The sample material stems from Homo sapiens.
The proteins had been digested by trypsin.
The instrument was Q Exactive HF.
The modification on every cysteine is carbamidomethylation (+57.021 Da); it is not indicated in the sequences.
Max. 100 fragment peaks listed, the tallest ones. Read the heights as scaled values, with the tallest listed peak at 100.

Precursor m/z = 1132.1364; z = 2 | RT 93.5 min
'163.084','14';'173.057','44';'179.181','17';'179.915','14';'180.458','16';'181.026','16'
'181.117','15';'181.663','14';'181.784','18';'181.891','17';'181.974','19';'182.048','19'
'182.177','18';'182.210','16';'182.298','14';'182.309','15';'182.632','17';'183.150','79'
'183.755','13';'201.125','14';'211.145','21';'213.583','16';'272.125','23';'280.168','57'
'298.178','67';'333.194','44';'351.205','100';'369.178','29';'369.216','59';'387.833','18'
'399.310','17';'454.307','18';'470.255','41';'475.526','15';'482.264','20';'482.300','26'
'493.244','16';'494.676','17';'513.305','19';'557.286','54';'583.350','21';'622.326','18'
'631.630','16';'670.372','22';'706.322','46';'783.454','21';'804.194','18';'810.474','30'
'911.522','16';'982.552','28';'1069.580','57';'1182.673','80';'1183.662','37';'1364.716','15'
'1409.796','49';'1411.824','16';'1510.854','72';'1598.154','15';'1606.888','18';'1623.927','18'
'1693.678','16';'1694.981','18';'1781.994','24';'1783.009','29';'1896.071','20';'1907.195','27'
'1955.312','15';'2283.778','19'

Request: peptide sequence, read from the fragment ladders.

The precursor has m/z 1132.1364 and charge 2+, which gives a neutral mass of 2262.258 Da.

In the y series, reading runs from the C-terminus and begins at water plus a proton (19.018):
y2 333.194: +314.176 = a gap (could be K + W, in either order)
y3 470.255: +137.061 = H
y4 557.286: +87.031 = S
y5 670.372: +113.086 = L/I
y6 783.454: +113.082 = L/I
y7 911.522: +128.068 = Q
y8 982.552: +71.030 = A
y9 1069.580: +87.028 = S
y10 1182.673: +113.093 = L/I
y12 1409.796: +227.123 = a gap (could be A + R, or L/I + N, or Q + V, in either order)
y13 1510.854: +101.058 = T
y14 1623.927: +113.073 = L/I
y15 1694.981: +71.054 = A
y16 1781.994: +87.013 = S
The last y ion falls 481.27 short of MH+, which corresponds to a stretch of undetermined residues

b ions read from the N-terminal end; the starting point is a proton (1.007):
b ion 173.057: +172.050 = a gap (could be D + G, in either order)
b ion 272.125: +99.068 = V
b ion 369.178: +97.053 = P
b ion 482.264: +113.086 = L/I

Result: <gap 172.050>VPLSALT<gap 227.123>LSAQLLSH<gap 314.176>, incomplete where a mass is shown. Mass does not tell L from I, so L stands for either.

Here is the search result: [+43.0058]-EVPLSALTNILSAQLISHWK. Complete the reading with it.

- [+43.0058]-E: calculated 172.048, observed 172.050
- NI: calculated 227.127, observed 227.123
- WK: calculated 314.174, observed 314.176
The peptide's calculated mass is 2262.237 Da.

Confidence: 90%
Fragment ions:
y2 333.194
y3 470.255
y4 557.286
y5 670.372
y6 783.454
y7 911.522
y8 982.552
y9 1069.580
y10 1182.673
y12 1409.796
y13 1510.854
y14 1623.927
y15 1694.981
y16 1781.994
b1 173.057
b2 272.125
b3 369.178
b4 482.264
y14-NH3 1606.888
b6-H2O 622.326
internal PLS-H2O 280.168
internal PLS 298.178
internal PLSA 369.216
internal PLSAL 482.300
internal PLSALT 583.350
y16 13C 1783.009